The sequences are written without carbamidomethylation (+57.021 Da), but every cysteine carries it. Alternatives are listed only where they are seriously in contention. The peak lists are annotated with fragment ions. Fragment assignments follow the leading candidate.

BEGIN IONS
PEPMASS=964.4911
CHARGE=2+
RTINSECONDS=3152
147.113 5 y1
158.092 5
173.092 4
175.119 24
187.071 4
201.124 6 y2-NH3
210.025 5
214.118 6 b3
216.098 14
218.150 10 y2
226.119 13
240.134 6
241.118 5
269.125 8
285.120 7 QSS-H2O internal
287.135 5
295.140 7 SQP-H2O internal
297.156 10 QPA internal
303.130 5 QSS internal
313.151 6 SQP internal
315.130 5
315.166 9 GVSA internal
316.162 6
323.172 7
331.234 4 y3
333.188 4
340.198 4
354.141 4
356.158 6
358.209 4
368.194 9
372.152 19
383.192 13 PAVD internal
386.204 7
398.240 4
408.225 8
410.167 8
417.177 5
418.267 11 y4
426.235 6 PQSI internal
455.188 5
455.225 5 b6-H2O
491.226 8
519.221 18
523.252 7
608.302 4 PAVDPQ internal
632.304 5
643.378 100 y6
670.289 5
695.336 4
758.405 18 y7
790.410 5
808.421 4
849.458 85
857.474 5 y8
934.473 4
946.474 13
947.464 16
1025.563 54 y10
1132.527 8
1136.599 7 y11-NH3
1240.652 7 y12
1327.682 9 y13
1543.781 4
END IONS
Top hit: GGVSATQSSQPAVDPQSIAK
Confidence: 99%
Alternative assignments: -
Molecular formula: C80H134N24O31; Theoretical neutral mass: 1926.9647 Da; Precursor error: +1.5 ppm; Cleavages seen: 11 of 19; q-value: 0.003; Precursor neutral mass: 1926.968 Da; Stretches of unproven order: G1-V3, S4-Q7, S9-Q10, P11-A12, P15-Q16

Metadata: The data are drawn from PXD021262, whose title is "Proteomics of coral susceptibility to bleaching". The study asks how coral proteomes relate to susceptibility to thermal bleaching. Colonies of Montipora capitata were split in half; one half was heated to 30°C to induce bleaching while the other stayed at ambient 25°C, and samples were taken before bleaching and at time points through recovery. Recorded for this sample: organism: Montipora capitata; material: coral tissue and skeletal matrix. The digesting enzyme was trypsin. Instrument: Q Exactive (fragmentation by HCD).